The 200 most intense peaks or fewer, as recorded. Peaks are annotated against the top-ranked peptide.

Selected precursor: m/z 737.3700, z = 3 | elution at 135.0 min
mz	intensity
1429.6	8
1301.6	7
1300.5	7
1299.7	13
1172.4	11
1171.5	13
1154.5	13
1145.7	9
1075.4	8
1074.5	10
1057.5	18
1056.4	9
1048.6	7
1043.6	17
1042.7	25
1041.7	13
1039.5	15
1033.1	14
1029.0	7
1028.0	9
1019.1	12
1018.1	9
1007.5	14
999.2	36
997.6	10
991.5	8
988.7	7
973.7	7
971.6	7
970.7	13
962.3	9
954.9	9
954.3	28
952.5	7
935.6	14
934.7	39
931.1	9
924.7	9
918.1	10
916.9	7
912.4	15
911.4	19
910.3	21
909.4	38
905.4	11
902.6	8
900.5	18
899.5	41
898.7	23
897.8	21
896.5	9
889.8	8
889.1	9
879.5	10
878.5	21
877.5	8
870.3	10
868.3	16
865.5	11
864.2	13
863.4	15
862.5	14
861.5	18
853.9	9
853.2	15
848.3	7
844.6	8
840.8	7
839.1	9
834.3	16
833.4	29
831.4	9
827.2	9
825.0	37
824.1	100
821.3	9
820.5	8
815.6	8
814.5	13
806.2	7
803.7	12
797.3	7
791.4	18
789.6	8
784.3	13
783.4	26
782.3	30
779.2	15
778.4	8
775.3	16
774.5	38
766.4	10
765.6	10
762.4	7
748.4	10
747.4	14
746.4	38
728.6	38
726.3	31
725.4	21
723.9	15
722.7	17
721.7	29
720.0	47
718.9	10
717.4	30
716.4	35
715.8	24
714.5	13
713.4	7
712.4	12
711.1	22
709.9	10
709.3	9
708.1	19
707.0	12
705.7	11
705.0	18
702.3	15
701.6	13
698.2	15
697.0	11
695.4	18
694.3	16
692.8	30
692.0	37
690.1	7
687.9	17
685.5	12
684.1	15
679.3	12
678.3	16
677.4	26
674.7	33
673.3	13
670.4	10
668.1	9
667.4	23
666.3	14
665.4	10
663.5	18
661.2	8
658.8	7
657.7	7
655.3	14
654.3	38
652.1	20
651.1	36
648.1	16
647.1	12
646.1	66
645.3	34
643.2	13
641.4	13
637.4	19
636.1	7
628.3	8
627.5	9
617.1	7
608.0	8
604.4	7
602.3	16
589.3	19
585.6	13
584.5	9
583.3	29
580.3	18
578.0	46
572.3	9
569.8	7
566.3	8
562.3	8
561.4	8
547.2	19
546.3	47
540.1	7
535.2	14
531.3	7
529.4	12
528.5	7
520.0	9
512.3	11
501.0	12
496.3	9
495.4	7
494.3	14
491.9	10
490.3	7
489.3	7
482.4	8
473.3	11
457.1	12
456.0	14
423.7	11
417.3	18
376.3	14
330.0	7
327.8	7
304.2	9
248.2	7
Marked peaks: y2 +ER = 304.2, y3 +L = 417.3, y4 +E = 546.3, y5 +V = 645.3, y6 +T = 746.4, y7 +Y = 909.4, y8 +F = 1056.4, y9 +D = 1171.5, y10 +Q = 1299.7, y13²⁺ +AQE = 814.5, b3 +[+229.1629]-GPQ = 512.3, b4 +A = 583.3, b5 +A = 654.3, b6 +Q = 782.3, b8 +EQ = 1039.5, b9 +D = 1154.5, b9²⁺ = 578.0, b10 +F = 1301.6, b10²⁺ = 651.1, b4-NH3 = 566.3, b12-H2O²⁺ = 774.5, b13-H2O²⁺ = 824.1, y4+i = 547.2, b4+i = 584.5, b5+i = 655.3, y6+i = 747.4, y7+i = 910.3, y9+i = 1172.4, y10+i = 1300.5
Suggested sequence: [+229.1629]-GPQAAQEQDFYTVELER
Chance of being right: 0.99
Modified residues: a TMT 6/10/11-plex tag on the N-terminus
Molecular formula: C94[13C]4H149N24[15N]O33
Calculated mass: 2209.0854 Da
Precursor mass error: +1.2 ppm
Bonds covered: 13 of 16
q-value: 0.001
Protein match: Membrane-associated guanylate kinase, WW and PDZ domain-containing protein 1 (Magi1, Q6RHR9)
Residues whose order the peaks leave open: G1-Q3, E16-R17

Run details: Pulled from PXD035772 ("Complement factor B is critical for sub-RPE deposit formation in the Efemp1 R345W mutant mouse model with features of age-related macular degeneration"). Species: Mus musculus. Enzyme used for proteolysis: trypsin. Acquired on Orbitrap Fusion Lumos with CID. Fragment masses are of low resolution, good to about 0.5 m/z.